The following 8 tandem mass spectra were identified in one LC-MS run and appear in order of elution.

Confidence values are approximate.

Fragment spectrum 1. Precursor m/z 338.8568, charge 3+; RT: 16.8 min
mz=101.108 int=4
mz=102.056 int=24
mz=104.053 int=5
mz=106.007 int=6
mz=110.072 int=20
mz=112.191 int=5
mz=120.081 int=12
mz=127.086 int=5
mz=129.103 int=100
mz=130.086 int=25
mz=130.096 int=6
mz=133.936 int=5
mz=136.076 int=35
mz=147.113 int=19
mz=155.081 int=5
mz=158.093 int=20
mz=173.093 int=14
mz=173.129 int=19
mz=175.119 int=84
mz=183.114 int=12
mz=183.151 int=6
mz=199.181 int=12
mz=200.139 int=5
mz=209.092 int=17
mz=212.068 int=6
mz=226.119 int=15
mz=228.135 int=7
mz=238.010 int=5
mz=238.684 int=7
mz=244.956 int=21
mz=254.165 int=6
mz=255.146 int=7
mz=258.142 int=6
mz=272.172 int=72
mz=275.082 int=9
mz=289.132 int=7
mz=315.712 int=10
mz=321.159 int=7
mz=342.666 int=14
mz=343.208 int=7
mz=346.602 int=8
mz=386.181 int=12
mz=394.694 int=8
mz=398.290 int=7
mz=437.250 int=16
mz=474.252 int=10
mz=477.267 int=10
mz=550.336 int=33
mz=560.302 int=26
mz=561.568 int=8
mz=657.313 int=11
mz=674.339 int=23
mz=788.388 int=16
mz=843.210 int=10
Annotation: 175.119 -> y1, 272.172 -> y2, 560.302 -> y4, 674.339 -> y5, 788.388 -> y6, 394.694 -> y6^2, 158.093 -> y1-NH3, 255.146 -> y2-NH3, 657.313 -> y5-NH3, 386.181 -> y6-NH3^2, 437.250 -> b4-H2O, 199.181 -> a2, 101.108 -> imm. K
Assignment: LLNNC(cam)KPR [very strong]
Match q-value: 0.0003 | Source protein: DNA polymerase III, delta' subunit (HMPREF9195_01843, A0AA87TED9) | Stretches of unproven order: C5-K6

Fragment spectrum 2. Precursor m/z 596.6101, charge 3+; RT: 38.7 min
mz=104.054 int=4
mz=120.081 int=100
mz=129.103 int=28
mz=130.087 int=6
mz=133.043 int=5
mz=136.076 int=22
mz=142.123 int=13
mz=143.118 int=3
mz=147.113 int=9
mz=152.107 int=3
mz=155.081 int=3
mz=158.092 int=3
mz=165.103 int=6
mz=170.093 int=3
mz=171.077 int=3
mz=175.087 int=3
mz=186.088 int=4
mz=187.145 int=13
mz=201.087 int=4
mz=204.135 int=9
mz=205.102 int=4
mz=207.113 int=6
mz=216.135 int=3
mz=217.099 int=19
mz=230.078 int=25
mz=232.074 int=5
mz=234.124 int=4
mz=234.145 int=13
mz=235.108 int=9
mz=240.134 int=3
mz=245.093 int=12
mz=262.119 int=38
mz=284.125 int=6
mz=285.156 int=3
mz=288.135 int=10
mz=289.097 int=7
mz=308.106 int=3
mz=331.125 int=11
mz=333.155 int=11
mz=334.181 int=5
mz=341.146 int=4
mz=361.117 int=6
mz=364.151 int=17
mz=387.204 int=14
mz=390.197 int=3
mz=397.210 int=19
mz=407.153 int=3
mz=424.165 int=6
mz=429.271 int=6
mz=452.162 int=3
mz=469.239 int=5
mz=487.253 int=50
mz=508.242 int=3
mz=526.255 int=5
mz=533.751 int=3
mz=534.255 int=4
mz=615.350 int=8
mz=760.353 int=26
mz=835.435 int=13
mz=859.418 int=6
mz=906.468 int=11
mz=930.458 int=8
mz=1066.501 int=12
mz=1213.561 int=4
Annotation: 147.113 -> y1, 204.135 -> y2, 390.197 -> y4, 487.253 -> y5, 615.350 -> y6, 835.435 -> y8, 906.468 -> y9, 1066.501 -> y10, 533.751 -> y10^2, 1213.561 -> y11, 129.103 -> y1-H2O, 130.087 -> y1-NH3, 469.239 -> y5-H2O, 187.145 -> a2, 284.125 -> internal PGE, 289.097 -> internal C(cam)AG, 331.125 -> internal TDN, 341.146 -> internal PGEG, 361.117 -> internal DNM, 452.162 -> internal C(cam)AGY, 104.054 -> imm. M, 120.081 -> imm. F, 133.043 -> imm. C(cam), 136.076 -> imm. Y, 534.255 -> y10^2 13C
Assignment: ITDNMFC(cam)AGYKPGEGK [very strong]
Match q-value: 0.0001 | Source protein: Prothrombin (F2, P00735) | Stretches of unproven order: I1-M5, G9-Y10, G13-E14
Probable co-eluting peptide: FNAVYAEYSK (2+), giving 234.145 -> y2, 262.119 -> b2, 333.155 -> b3, 397.210 -> y3, 526.255 -> y4, 760.353 -> y6, 859.418 -> y7, 930.458 -> y8

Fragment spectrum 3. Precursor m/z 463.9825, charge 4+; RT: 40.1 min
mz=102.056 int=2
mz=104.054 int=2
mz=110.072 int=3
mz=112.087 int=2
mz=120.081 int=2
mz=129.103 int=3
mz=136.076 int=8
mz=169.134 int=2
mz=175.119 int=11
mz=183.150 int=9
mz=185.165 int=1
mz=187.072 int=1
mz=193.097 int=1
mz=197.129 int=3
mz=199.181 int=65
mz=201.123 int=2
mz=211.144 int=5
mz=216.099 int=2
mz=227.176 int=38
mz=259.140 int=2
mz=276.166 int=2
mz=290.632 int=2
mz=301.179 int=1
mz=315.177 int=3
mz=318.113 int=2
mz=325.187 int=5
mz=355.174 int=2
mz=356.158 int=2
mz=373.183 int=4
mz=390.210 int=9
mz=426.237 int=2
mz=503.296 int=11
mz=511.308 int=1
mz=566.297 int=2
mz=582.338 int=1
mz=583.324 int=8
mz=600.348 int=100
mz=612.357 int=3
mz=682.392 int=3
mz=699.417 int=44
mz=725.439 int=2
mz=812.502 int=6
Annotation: 175.119 -> y1, 511.308 -> y4, 612.357 -> y5, 725.439 -> y6, 187.072 -> b2, 318.113 -> b3, 102.056 -> imm. E, 104.054 -> imm. M, 110.072 -> imm. H, 112.087 -> imm. R-NH3, 136.076 -> imm. Y
Assignment: ADMAYVGAEGYLTAHKR [strong]
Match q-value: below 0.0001 | Source protein: Phosphate/phosphite/phosphonate ABC transporter, periplasmic binding protein (HMPREF9195_00024, A0AA87TFY4) | Stretches of unproven order: A1-D2, A4-Y11, A14-K16

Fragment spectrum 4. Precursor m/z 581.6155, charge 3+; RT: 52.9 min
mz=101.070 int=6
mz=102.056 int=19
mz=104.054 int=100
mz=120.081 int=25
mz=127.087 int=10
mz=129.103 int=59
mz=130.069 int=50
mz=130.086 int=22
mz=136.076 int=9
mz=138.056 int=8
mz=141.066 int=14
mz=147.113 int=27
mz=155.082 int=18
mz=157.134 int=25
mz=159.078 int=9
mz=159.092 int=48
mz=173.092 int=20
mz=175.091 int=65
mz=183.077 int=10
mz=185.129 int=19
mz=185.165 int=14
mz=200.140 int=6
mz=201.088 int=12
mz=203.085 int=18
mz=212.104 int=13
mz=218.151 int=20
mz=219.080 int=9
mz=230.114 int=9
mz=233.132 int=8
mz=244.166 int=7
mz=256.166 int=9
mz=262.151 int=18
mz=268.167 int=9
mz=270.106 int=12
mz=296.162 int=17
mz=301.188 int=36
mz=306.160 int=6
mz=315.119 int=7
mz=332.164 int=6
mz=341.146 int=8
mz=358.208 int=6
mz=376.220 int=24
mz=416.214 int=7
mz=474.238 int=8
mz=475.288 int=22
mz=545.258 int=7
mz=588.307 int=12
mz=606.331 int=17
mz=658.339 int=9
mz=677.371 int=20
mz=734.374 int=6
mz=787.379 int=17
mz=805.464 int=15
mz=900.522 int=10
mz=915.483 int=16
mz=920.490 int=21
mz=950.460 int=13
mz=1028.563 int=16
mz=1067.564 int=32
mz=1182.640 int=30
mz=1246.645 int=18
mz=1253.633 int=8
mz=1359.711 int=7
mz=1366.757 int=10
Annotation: 147.113 -> y1, 218.151 -> y2, 376.220 -> y4, 475.288 -> y5, 606.331 -> y6, 677.371 -> y7, 805.464 -> y8, 920.490 -> y9, 1067.564 -> y10, 1253.633 -> y11, 203.085 -> b2, 129.103 -> y1-H2O, 130.086 -> y1-NH3, 200.140 -> y2-H2O, 301.188 -> y3-H2O, 358.208 -> y4-H2O, 175.091 -> a2, 141.066 -> internal GT-H2O, 155.082 -> internal TA-H2O, 159.078 -> internal GT, 173.092 -> internal TA, 212.104 -> internal AGT-H2O, 230.114 -> internal AGT, 102.056 -> imm. E, 104.054 -> imm. M, 120.081 -> imm. F, 159.092 -> imm. W
Assignment: MAGTEWFDKAMVGTAK [very strong]
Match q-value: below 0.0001 | Source protein: Multiple sugar transport system substrate-binding protein (HMPREF9195_01391, A0AA87NRL8) | Stretches of unproven order: M1-A2, G3-E5, G13-T14
Probable co-eluting peptide: EALAIAM(ox)IKELEDGPK (3+), giving 201.088 -> b2, 244.166 -> y2, 416.214 -> y4, 545.258 -> y5, 658.339 -> y6, 915.483 -> y8, 1028.563 -> y9, 1246.645 -> y11

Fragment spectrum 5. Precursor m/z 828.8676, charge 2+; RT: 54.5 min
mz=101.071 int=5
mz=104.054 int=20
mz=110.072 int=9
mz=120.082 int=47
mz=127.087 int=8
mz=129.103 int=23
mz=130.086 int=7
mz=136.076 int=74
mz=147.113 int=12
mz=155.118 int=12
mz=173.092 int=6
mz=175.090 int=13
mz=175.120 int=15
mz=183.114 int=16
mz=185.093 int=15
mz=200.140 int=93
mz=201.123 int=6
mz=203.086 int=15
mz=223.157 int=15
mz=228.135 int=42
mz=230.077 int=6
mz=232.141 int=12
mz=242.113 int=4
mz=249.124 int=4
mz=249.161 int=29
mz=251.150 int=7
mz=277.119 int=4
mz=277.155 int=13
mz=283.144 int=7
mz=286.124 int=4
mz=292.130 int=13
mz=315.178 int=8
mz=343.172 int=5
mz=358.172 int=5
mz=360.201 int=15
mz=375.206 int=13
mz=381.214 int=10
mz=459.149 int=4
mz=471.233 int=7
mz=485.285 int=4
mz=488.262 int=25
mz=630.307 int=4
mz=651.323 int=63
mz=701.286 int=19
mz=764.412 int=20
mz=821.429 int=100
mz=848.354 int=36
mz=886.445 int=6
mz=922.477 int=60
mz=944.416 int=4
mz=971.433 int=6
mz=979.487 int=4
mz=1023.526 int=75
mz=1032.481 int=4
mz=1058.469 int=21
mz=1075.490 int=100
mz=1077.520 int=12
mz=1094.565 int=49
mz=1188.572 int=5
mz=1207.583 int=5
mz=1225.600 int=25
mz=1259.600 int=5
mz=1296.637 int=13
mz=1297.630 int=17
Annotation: 147.113 -> y1, 381.214 -> y3, 277.155 -> b2, 129.103 -> y1-H2O, 130.086 -> y1-NH3, 971.433 -> y8-H2O, 249.161 -> a2, 120.082 -> imm. F, 136.076 -> imm. Y
Assignment: IYFEDDYC(cam)AVAYK [strong]
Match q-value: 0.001 | Source protein: Pseudouridine synthase RsuA/RluA-like domain-containing protein (HMPREF9195_00157, A0AA87NV37) | Stretches of unproven order: I1-Y2, F3-V10, A11-Y12
Probable co-eluting peptide: NLFNKDNNDIAMATTGLYQQGR (3+), giving 175.120 -> y1, 228.135 -> b2, 232.141 -> y2, 360.201 -> y3, 375.206 -> b3, 651.323 -> y5, 821.429 -> y7, 922.477 -> y8, 1023.526 -> y9, 1094.565 -> y10, 1188.572 -> b10, 1225.600 -> y11, 1259.600 -> b11, 1296.637 -> y12

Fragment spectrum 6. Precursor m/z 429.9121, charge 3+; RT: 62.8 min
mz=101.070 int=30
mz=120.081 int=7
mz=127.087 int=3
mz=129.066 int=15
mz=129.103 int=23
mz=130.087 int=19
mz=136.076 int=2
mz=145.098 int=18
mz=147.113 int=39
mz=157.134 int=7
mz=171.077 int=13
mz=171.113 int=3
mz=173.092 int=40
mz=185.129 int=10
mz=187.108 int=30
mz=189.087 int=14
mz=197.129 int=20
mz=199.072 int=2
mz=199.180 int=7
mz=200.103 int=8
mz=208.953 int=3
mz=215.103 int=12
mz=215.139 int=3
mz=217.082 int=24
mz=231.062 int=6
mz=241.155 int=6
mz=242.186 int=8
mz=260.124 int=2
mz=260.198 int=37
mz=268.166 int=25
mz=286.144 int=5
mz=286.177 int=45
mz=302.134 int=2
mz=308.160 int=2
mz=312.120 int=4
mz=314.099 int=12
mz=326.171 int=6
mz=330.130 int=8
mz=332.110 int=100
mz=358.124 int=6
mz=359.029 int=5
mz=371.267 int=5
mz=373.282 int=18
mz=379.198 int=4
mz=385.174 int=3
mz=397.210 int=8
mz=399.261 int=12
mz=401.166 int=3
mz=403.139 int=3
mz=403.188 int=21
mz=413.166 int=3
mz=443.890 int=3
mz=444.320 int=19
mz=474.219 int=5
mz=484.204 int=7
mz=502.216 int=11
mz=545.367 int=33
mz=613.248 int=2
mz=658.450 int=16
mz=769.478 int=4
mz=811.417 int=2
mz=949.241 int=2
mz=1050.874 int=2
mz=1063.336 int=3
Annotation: 147.113 -> y1, 260.198 -> y2, 373.282 -> y3, 444.320 -> y4, 545.367 -> y5, 658.450 -> y6, 217.082 -> b2, 332.110 -> b3, 502.216 -> b5, 129.103 -> y1-H2O, 130.087 -> y1-NH3, 242.186 -> y2-H2O, 769.478 -> y7-NH3, 199.072 -> b2-H2O, 314.099 -> b3-H2O, 413.166 -> b4-H2O, 484.204 -> b5-H2O, 613.248 -> b6-NH3, 189.087 -> a2, 474.219 -> a5, 145.098 -> internal TA-CO, 157.134 -> internal AL-CO, 171.113 -> internal VA, 173.092 -> internal TA, 185.129 -> internal AL, 187.108 -> internal DV-CO, 197.129 -> internal IT-H2O, 200.103 -> internal AQ, 215.103 -> internal DV, 215.139 -> internal IT, 231.062 -> internal DD, 268.166 -> internal ITA-H2O, 286.177 -> internal ITA, 330.130 -> internal DDV, 399.261 -> internal ITAL, 401.166 -> internal DDVA, 101.070 -> imm. Q
Assignment: TDDVAQITALLK [very strong]
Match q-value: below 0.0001 | Source protein: Probable sugar-binding periplasmic protein (HMPREF9195_00152, A0AA87NSF0) | Stretches of unproven order: T1-D2, V4-A5

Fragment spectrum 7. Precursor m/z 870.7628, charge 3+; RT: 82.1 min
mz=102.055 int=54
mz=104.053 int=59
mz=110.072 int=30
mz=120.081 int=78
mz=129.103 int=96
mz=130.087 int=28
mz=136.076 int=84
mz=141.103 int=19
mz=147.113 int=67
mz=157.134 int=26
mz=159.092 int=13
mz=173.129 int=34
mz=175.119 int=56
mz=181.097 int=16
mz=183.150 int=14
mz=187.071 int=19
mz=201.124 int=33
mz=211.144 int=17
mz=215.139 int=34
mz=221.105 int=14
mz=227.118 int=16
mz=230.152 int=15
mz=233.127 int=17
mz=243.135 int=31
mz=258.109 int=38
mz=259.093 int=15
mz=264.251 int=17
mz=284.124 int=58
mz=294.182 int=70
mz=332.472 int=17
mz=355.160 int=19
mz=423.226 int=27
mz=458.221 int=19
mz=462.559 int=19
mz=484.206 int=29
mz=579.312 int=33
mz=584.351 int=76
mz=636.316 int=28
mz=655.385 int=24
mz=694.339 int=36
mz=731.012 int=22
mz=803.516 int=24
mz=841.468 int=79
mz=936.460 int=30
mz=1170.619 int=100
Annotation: 147.113 -> y1, 294.182 -> y2, 423.226 -> y3, 579.312 -> y5, 694.339 -> y6, 936.460 -> y8, 230.152 -> b2, 636.316 -> b5, 129.103 -> y1-H2O, 130.087 -> y1-NH3, 258.109 -> internal ADA, 284.124 -> internal PAD, 355.160 -> internal PADA, 484.206 -> internal PADAE, 102.055 -> imm. E, 104.053 -> imm. M, 120.081 -> imm. F
Assignment: TKQFMPADAEELELALEDGVEFK [strong]
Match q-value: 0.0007 | Source protein: 4Fe-4S ferredoxin-type domain-containing protein (HMPREF9195_02062, A0AA87TFS3) | Stretches of unproven order: T1-K2, Q3-M5, P6-A15, L16-E17, G19-V20
Probable co-eluting peptide: SIAGEISEIWAPLAQR (2+), giving 175.119 -> y1, 201.124 -> b2, 458.221 -> b5, 584.351 -> y5, 655.385 -> y6, 841.468 -> y7

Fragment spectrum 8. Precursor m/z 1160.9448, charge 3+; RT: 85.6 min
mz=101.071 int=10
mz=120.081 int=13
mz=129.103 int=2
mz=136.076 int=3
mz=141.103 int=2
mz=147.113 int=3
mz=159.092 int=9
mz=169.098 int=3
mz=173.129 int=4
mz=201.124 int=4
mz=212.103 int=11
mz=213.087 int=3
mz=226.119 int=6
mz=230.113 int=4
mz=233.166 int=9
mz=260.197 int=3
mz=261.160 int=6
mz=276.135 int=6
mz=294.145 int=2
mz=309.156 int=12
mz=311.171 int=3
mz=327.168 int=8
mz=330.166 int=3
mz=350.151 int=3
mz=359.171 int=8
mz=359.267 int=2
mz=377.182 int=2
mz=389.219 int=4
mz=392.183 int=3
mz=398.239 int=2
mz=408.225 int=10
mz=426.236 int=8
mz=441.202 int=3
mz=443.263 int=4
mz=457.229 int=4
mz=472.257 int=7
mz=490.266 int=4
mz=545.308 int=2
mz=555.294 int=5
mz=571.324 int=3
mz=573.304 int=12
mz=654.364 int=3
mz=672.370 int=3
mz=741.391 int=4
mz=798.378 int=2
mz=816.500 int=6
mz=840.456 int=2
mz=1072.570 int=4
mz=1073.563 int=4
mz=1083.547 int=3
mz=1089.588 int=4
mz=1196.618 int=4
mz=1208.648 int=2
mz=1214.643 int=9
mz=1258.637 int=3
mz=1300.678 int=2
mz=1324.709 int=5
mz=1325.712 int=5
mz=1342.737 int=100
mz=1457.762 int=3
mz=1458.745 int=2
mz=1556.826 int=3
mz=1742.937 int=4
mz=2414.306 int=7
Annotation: 147.113 -> y1, 260.197 -> y2, 359.267 -> y3, 816.500 -> y7, 1089.588 -> y10, 545.308 -> y10^2, 1342.737 -> y13, 1457.762 -> y14, 1556.826 -> y15, 1742.937 -> y17, 2414.306 -> y24, 1300.678 -> y25^2, 261.160 -> b2, 389.219 -> b3, 490.266 -> b4, 129.103 -> y1-H2O, 1072.570 -> y10-NH3, 1324.709 -> y13-H2O, 1325.712 -> y13-NH3, 472.257 -> b4-H2O, 571.324 -> b5-H2O, 233.166 -> a2, 141.103 -> internal PA-CO, 169.098 -> internal PA, 173.129 -> internal TV-CO, 201.124 -> internal TV, 212.103 -> internal QT-H2O, 213.087 -> internal DP, 226.119 -> internal PAG, 230.113 -> internal QT, 276.135 -> internal FQ, 311.171 -> internal PGVG, 327.168 -> internal PAGT, 330.166 -> internal TVE, 350.151 -> internal YW, 359.171 -> internal RDS, 377.182 -> internal FQT, 392.183 -> internal VEY, 426.236 -> internal PAGTV, 573.304 -> internal PAGTVF, 101.071 -> imm. Q, 120.081 -> imm. F, 136.076 -> imm. Y, 159.092 -> imm. W
Assignment: LFQTVEYWPAGTVFVSVVDPGVGTDRDSVVLK [strong]
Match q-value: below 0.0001 | Source protein: DNA-directed RNA polymerase subunit delta (HMPREF9195_01507, A0AA87NLR2) | Stretches of unproven order: L1-F2, V5-Y7, P9-V15, S16-V17, P20-V22, G23-D25, R26-V29

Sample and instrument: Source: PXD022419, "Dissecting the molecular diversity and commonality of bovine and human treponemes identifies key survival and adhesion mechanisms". Recorded for this sample: material: cell pellet. The proteins were cleaved with trypsin. Which instrument? Q Exactive.